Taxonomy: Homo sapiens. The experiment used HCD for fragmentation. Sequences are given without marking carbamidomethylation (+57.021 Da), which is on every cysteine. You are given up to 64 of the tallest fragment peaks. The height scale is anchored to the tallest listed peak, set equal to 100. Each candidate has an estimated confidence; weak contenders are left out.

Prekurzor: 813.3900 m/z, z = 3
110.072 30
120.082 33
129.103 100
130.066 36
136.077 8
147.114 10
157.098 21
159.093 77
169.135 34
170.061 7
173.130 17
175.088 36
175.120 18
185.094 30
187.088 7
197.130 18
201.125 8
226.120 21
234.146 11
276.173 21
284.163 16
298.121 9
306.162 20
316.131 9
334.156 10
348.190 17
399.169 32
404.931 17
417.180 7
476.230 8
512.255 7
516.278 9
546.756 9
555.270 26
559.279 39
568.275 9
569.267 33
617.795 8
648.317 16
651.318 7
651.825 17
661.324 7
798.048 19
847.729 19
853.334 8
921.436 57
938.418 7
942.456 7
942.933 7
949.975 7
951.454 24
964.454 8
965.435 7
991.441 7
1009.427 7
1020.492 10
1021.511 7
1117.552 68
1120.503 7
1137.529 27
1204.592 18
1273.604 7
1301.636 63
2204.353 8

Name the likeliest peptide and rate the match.
KHHEGFTNWPSPVSWNWNSK
Confidence in the match: 99%
Runners-up: none

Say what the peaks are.
147.114 (y1 +K), 234.146 (y2 +S), 348.190 (y3 +N), 648.317 (y5 +NW), 921.436 (y7 +SW), 1020.492 (y8 +V), 1117.552 (y9 +P), 559.279 (y9++), 1204.592 (y10 +S), 1301.636 (y11 +P), 651.318 (y11++), 951.454 (b8), 476.230 (b8++), 1137.529 (b9 +W), 569.267 (b9++), 617.795 (b10++ +P), 661.324 (b11++ +S), 129.103 (y1-H2O), 1120.503 (b9-NH3), 157.098 (internal-PS-CO), 169.135 (internal-PV-CO), 185.094 (internal-PS), 197.130 (internal-PV), 284.163 (internal-SPV), 110.072 (imm. H), 120.082 (imm. F), 159.093 (imm. W)

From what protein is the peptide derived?
Tissue alpha-L-fucosidase (FUCA1, P04066), residues 137 to 156.

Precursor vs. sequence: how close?
m/z calculated: 813.3857. Resulting error: +5.3 ppm.